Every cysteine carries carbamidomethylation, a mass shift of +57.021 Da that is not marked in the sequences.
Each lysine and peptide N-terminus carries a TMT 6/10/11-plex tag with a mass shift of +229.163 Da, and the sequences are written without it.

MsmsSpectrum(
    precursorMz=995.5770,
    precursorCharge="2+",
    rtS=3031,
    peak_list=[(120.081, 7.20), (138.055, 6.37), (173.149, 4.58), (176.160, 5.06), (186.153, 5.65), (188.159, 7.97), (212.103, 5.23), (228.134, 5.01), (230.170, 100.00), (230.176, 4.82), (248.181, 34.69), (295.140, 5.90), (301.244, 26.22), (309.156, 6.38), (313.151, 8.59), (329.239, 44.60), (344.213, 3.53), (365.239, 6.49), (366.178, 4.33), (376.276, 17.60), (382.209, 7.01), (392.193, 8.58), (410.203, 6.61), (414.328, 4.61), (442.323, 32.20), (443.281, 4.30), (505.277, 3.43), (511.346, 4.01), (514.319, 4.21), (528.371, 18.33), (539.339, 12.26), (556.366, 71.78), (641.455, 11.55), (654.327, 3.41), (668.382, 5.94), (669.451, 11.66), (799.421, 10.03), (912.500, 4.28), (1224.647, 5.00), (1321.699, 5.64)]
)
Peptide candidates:
#1 VLNLPPNTIMEYK - confident, 99%
Chemical formula: C86[13C]8H154N18[15N]2O24S | Share of listed intensity explained: 78% | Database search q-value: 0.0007 | Observed mass: 1989.139 Da | Order not shown by the fragments: P6-T8
Ions assigned: 376.28 y1, 539.34 y2, 668.38 y3, 799.42 y4, 912.50 y5, 1224.65 y8, 1321.70 y9, 329.24 b1, 442.32 b2, 556.37 b3, 669.45 b4, 301.24 a1, 414.33 a2, 528.37 a3, 641.46 a4, 212.10 internal PN, 228.13 internal LN, 295.14 internal PNT-H2O, 309.16 internal PPN, 313.15 internal PNT, 410.20 internal PPNT, 654.33 internal PPNTIM, 230.17 tag ion

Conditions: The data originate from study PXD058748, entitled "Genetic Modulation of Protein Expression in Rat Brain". Species of origin: Rattus norvegicus. Sample details: material: whole brain. Proteins were subjected to digestion with trypsin. Which instrument and fragmentation? Orbitrap Fusion and HCD.